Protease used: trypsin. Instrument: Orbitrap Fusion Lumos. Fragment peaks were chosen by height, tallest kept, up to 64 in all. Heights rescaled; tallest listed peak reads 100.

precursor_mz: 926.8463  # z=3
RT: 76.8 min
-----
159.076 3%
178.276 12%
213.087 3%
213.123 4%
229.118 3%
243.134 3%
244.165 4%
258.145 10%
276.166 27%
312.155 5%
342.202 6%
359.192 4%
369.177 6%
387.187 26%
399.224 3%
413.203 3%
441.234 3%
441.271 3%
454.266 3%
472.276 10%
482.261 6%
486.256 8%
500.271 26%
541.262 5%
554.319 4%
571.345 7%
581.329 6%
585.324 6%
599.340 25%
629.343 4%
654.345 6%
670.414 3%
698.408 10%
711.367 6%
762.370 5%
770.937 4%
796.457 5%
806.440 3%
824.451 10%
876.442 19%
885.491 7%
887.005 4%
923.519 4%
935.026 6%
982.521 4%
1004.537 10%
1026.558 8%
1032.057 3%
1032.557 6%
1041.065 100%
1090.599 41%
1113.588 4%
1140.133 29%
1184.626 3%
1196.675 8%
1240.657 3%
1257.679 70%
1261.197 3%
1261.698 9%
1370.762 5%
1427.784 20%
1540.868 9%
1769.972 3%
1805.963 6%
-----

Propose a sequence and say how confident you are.
TGVEIVVPDVTQLGLPGVKPSSTLDTR
Estimated confidence: 0.99
Lower-ranked matches: -

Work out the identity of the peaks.
y2 276.17; y8 876.44; y9 1004.54; y12 1257.68; y12²⁺ 629.34; y13 1370.76; y14 1427.78; y15 1540.87; y15²⁺ 770.94; y17 1769.97; y17²⁺ 885.49; y18²⁺ 935.03; y20²⁺ 1041.07; y21²⁺ 1090.60; y22²⁺ 1140.13; y23²⁺ 1196.68; y24²⁺ 1261.20; b2 159.08; b3 258.15; b4 387.19; b5 500.27; b6 599.34; b7 698.41; y12-NH3 1240.66; y20-H2O²⁺ 1032.06; y20-NH3²⁺ 1032.56; b4-H2O 369.18; b5-H2O 482.26; b6-H2O 581.33; a4 359.19; a5 472.28; a6 571.35; a7 670.41; int(PD) 213.09; int(VE) 229.12; int(EI) 243.13; int(VPD) 312.16; int(VEI) 342.20; int(GVEI) 399.22; int(PDVT) 413.20; int(VEIV) 441.27; int(PSSTL) 486.26; int(PDVTQ) 541.26; int(PDVTQL) 654.35; y24²⁺+i 1261.70

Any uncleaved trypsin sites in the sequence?
It has none.

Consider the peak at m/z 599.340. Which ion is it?
m/z 599.340 represents b6, namely the first 6 residues (TGVEIV), charge 1+.